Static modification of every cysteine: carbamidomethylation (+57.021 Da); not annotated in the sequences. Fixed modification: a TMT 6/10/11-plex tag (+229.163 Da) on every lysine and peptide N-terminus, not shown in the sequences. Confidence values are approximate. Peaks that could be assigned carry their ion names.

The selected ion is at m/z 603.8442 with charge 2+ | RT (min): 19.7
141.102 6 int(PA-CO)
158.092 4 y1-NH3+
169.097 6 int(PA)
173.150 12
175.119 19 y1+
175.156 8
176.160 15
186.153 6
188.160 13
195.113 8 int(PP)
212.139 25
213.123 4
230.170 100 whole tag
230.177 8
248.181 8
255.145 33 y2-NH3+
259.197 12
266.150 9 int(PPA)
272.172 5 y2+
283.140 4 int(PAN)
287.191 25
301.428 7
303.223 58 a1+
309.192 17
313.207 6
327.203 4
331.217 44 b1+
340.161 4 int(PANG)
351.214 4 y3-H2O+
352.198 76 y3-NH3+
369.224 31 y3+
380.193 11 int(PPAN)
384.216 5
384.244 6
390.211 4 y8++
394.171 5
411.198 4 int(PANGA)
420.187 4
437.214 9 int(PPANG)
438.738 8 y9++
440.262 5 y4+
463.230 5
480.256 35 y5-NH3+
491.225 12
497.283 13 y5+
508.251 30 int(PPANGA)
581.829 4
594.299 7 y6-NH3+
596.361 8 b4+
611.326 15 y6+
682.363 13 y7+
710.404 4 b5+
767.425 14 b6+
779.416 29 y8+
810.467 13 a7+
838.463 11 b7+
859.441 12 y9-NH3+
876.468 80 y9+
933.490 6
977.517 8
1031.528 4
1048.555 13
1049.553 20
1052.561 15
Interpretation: TPPANGAPPR (high)
Theoretical neutral mass: 1205.6720 Da; Share of listed intensity explained: 73%; Protein match: Proline-rich transmembrane protein 2 (Prrt2, E9PUL5); Position in protein: 214-223; Precursor neutral mass: 1205.674 Da; Residues the ladder does not order: none

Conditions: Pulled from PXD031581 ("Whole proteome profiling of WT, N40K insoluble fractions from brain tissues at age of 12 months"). Sample: Mus musculus. The sample: run type: fraction series; material: hippocampus; time: 12 months of age; extract: RIPA-insoluble fraction (8 M urea, 2% SDS); tmt mix: wild type and N40K transgenic; fraction: 28. Digestion of the proteins employed trypsin. Peptides were fragmented with HCD and the spectra were recorded on Q Exactive HF.